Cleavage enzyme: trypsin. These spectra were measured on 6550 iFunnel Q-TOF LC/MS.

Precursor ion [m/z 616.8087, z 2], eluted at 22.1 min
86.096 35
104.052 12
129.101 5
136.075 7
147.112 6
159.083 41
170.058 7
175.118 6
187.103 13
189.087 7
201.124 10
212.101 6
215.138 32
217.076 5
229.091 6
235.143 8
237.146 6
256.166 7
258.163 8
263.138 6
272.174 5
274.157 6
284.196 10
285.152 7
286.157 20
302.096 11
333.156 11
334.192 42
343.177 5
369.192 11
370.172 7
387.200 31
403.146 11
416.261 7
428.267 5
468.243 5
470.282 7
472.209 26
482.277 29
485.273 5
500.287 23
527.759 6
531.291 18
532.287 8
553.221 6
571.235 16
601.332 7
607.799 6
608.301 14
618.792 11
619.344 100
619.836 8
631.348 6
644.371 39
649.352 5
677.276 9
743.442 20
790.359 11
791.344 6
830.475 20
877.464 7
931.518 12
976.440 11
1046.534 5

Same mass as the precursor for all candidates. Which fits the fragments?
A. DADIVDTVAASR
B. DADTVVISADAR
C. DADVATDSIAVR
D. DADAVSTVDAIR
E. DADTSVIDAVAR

(E)

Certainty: 0.99
Fragment matches: y1 175.118, y4 416.261, y5 531.291, y6 644.371, y7 743.442, y8 830.475, y9 931.518, y10 1046.534, b3 302.096, b4 403.146, b6-H2O 571.235, precursor-H2O(2+) 607.799, precursor-NH3(2+) 608.301, imm L/I 86.096